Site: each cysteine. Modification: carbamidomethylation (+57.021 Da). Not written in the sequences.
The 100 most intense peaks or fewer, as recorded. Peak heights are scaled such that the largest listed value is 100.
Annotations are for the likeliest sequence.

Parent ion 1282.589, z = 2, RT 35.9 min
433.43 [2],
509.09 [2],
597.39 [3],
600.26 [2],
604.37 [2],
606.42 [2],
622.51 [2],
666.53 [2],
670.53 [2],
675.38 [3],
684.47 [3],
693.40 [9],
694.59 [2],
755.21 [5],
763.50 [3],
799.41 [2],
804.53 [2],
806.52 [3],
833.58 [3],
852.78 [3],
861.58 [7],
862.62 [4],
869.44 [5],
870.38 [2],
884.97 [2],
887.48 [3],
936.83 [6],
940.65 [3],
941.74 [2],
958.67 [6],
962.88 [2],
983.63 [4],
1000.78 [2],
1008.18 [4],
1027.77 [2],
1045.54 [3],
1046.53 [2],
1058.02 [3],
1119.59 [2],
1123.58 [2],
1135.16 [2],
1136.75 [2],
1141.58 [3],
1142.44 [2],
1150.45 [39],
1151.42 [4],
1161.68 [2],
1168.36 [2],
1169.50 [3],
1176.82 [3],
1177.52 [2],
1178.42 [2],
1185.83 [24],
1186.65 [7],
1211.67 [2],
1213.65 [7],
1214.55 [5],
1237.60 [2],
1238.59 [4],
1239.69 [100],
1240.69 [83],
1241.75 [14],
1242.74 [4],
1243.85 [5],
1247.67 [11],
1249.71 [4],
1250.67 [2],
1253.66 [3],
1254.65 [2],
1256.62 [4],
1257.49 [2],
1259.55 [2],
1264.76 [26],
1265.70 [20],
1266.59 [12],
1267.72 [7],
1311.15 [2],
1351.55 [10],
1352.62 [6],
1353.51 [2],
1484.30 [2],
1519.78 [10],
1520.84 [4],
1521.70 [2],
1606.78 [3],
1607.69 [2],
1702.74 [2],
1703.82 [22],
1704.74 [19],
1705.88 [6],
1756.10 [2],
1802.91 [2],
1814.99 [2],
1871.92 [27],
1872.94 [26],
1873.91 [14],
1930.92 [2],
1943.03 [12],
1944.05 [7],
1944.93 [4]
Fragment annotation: 604.37 b_7-H2O, 675.38 b_8-H2O, 693.40 b_8, 694.59 b_8 iso1, 763.50 y_6, 833.58 a_10, 861.58 b_10, 862.62 b_10 iso1, 940.65 b_11-H2O, 941.74 b_11-H2O iso1, 958.67 b_11, 1045.54 b_12, 1046.53 b_12 iso1, 1123.58 y_10, 1150.45 y_23^2, 1185.83 y_24^2, 1213.65 b_14, 1214.55 b_14 iso1, 1351.55 y_12, 1352.62 y_12 iso1, 1519.78 y_14, 1520.84 y_14 iso1, 1606.78 y_15, 1607.69 y_15 iso1, 1702.74 b_19, 1703.82 y_16, 1704.74 y_16 iso1, 1871.92 y_18, 1872.94 y_18 iso1, 1943.03 y_19, 1944.05 y_19 iso1
Interpretation: GHAPSTAAPAPSPAPMSSSVQSDEER
ID confidence: 99%
Modifications: none
Elemental formula: C105H166N32O41S
Taxon: Mus musculus

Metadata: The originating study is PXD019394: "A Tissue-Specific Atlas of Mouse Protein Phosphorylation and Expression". Sample source (organism): Mus musculus. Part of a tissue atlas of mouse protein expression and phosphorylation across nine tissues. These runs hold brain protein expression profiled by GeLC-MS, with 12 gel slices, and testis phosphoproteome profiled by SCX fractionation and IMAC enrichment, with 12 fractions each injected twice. Tissue protein extracts separated by SDS-PAGE (65 µg), gel slices digested in-gel with trypsin; phosphopeptides enriched by SCX fractionation and IMAC; LC-MS/MS on LTQ-Velos-Orbitrap. The sample: run type: fraction series; material: brain; extract: whole proteome, in-gel tryptic digest; fraction: 10. The enzyme used for digestion was trypsin. Ions fragmented via CID. Fragment tolerance: 0.5 m/z.